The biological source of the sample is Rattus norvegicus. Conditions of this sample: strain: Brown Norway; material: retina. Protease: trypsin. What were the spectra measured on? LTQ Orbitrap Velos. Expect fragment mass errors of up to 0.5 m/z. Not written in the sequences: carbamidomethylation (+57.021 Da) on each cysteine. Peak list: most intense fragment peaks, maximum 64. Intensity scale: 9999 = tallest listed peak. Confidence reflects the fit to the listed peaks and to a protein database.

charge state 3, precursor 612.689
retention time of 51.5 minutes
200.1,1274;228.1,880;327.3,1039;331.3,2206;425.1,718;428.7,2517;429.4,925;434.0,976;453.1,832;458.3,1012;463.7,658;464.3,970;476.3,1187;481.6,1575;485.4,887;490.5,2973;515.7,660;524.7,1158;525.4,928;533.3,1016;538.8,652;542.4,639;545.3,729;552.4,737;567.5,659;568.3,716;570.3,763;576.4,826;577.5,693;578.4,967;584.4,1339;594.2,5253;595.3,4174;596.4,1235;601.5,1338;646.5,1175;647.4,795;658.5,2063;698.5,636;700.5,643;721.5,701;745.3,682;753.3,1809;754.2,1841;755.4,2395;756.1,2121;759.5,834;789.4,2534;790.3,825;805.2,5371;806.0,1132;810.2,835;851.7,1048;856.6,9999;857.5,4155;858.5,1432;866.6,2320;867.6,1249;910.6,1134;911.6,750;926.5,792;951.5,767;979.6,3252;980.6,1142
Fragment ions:
* 856.6 = y8
* 857.5 = y8 isotope
* 979.6 = b10
* 490.5 = b10^2+
* 789.4 = y16^2+
* 866.6 = b9
* 867.6 = b9 isotope
* 646.5 = y6
* 980.6 = b10 isotope
* 533.3 = y5
* 434.0 = b9^2+
* 525.4 = b6-NH3
* 485.4 = b5 or y9^2+
* 759.5 = y7
* 745.3 = b15^2+
* 538.8 = b11^2+
Sequences that fit:
* KEGGLGPLNIPLLADVTK at M+1 [moderate, 80%]
* NLVNKEVLHMLVDLAK [very low, 5%]